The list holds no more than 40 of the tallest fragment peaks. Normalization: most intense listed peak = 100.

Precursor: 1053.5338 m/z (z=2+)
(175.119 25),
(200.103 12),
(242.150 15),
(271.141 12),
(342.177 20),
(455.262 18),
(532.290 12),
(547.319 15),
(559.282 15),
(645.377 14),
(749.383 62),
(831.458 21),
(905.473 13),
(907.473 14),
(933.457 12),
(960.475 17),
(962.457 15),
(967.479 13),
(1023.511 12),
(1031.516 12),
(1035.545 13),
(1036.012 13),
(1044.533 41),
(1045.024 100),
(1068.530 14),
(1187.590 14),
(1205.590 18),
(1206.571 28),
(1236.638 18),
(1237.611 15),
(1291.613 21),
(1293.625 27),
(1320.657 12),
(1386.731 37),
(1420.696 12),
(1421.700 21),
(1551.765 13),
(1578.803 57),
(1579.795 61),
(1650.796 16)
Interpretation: QLALEAFQHTAAYDTAISR
Reliability: very likely
Modifications: none
Elemental formula: C93H144N26O30
Calculated mass: 2105.0542 Da
Precursor mass error: -0.5 ppm
Explained intensity: 30%
Cleavages seen: 7 of 18
Order taken from the database: Q1-L2, A3-E5, A6-Q8, A11-D14, T15-S18
What each peak is: y1 (175.119), y5 (547.319), y9 (967.479), y10 (1068.530), y11 (1205.590), y14 (1551.765), b2 (242.150), y11-H2O (1187.590), precursor-H2O(2+) (1044.533), precursor-NH3(2+) (1045.024)
Another precursor seems to contribute: GAAAALASATIDADGVPSGYTPK (2+), giving b3 (200.103), b4 (271.141), b5 (342.177), b6 (455.262), y7 (749.383), y9 (905.473), y12 (1206.571), y14 (1420.696)

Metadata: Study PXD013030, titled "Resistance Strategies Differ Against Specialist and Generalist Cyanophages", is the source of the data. Experimental condition: organism: Synechococcus; treatment: cyanophage infection. Protease used: trypsin. Spectra were recorded on Q Exactive using HCD fragmentation.